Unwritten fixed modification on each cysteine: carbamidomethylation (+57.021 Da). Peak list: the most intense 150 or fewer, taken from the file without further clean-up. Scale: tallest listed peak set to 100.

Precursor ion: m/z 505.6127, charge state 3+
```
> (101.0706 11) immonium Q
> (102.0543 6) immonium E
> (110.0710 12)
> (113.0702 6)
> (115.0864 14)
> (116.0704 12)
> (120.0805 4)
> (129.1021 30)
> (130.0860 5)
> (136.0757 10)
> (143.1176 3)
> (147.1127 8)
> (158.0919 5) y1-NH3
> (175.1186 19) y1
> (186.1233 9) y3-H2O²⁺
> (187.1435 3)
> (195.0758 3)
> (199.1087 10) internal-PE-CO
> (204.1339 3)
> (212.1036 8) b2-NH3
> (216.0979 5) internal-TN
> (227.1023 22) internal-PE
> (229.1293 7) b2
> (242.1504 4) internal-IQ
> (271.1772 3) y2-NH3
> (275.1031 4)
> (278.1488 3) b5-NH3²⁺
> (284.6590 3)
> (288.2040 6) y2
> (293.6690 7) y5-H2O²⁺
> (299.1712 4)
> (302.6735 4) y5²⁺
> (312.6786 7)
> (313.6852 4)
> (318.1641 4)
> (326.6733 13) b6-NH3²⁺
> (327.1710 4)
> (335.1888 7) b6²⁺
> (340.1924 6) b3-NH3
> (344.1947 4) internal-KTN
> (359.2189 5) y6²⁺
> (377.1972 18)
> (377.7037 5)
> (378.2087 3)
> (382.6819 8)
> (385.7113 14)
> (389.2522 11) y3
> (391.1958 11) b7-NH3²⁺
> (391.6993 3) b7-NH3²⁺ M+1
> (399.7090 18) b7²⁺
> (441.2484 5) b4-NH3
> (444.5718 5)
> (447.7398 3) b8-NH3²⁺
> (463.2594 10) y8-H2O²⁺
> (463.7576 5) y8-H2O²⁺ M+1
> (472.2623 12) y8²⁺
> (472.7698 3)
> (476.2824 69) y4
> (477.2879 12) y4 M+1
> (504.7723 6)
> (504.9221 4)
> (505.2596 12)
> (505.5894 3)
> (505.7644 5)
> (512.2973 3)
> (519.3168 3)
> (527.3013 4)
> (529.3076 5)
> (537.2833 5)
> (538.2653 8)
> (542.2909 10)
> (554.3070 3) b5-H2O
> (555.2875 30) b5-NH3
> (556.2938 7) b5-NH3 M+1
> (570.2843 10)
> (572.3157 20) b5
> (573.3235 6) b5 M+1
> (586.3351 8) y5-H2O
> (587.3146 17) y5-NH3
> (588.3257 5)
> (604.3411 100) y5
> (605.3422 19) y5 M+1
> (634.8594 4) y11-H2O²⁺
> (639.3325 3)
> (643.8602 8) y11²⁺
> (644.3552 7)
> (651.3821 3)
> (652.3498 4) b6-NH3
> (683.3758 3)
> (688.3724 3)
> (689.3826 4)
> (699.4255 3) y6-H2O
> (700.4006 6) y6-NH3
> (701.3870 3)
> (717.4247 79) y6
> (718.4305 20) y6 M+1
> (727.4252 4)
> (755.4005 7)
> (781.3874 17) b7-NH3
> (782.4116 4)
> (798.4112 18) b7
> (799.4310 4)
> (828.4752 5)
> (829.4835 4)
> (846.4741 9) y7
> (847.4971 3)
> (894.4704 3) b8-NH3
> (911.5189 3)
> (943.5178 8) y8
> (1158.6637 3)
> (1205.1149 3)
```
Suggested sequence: AR[Deamidated]KTNPEIQSTLR (moderate, 75%); or ARKTN[Deamidated]PEIQSTLR (very low, 25%)
These differ only in where the modification sits.
From protein: Caspase-14 (CASP14, P31944) | Location: 224-236

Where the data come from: Taxonomy: Homo sapiens. Digestion was done with trypsin. Fragmentation: HCD.